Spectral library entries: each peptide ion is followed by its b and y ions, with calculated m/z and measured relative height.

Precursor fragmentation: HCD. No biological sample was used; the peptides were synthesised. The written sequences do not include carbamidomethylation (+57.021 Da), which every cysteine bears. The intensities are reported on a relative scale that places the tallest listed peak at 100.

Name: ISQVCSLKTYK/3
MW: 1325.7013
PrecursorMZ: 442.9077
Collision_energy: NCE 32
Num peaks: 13
147.113 30 y1+
201.123 17 b2+
310.176 18 y2+
411.224 29 y3+
450.236 26 y7++
499.771 27 y8++
539.319 23 y4+
563.800 4 y9++
607.316 54 y10++
652.403 16 y5+
739.435 51 y6+
899.466 100 y7+
998.534 72 y8+

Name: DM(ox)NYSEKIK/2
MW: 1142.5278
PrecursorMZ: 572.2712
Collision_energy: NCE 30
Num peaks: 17
147.113 42 y1+
260.197 22 y2+
263.070 57 b2+
377.113 27 b3+
384.219 1 y6++
388.292 17 y3+
441.240 12 y7++
514.758 43 y8++
517.334 11 y4+
540.176 17 b4+
604.366 67 y5+
627.208 3 b5+
756.250 5 b6+
767.430 44 y6+
881.473 100 y7+
884.345 4 b7+
997.430 18 b8+

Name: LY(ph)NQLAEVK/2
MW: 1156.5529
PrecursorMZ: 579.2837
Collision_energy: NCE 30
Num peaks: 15
147.113 46 y1+
246.181 60 y2+
357.121 82 b2+
375.224 23 y3+
446.261 61 y4+
471.164 25 b3+
559.345 42 y5+
599.223 41 b4+
687.404 21 y6+
712.307 16 b5+
783.344 8 b6+
801.446 100 y7+
912.386 9 b7+
1011.455 1 b8+
1044.476 73 y8+

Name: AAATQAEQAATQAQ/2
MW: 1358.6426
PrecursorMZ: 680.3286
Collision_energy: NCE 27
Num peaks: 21
143.081 11 b2+
147.076 100 y1+
214.119 13 b3+
218.114 98 y2+
315.166 13 b4+
346.172 17 y3+
443.225 24 b5+
447.220 25 y4+
514.262 16 b6+
518.257 11 y5+
589.294 13 y6+
643.305 13 b7+
717.353 8 y7+
771.363 23 b8+
842.400 25 b9+
846.395 3 y8+
913.437 19 b10+
917.432 2 y9+
1014.485 7 b11+
1142.544 6 b12+
1213.581 9 b13+